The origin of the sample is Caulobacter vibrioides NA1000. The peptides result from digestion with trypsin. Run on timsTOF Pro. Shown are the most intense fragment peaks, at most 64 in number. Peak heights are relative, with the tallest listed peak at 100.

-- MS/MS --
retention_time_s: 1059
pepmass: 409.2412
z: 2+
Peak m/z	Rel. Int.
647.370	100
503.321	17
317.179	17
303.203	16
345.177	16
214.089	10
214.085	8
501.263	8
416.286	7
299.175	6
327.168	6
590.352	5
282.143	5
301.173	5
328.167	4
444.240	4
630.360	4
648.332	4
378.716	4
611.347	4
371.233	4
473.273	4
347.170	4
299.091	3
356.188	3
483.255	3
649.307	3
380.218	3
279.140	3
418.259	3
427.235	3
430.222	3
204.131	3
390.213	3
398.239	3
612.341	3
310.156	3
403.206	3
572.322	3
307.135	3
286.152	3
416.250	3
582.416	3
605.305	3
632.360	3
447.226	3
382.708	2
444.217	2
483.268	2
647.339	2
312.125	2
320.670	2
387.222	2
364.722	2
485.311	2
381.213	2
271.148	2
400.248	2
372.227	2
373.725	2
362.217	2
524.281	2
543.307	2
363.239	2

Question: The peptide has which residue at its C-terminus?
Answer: It is lysine (K).

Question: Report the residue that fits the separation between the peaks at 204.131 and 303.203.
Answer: Gap 99.072: valine (V), residue mass 99.068.

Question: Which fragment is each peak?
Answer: 204.131: y2 | 303.203: y3 | 345.177: GSSL internal | 364.722: y8-H2O 2+ | 373.725: y8 2+ | 387.222: SSLV internal | 416.286: y4 | 485.311: y5-H2O | 503.321: y5 | 590.352: y6 | 647.370: y7

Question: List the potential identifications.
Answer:
  AVGSSLVGK (99%)

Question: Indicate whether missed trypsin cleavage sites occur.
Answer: None were missed.

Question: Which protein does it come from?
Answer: OmpH-like outer membrane protein (CCNA_01991, A0A0H3C992), residues 53 to 61.

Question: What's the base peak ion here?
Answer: m/z 647.370 is labelled y7, which refers to the last 7 residues (GSSLVGK), charge 1+.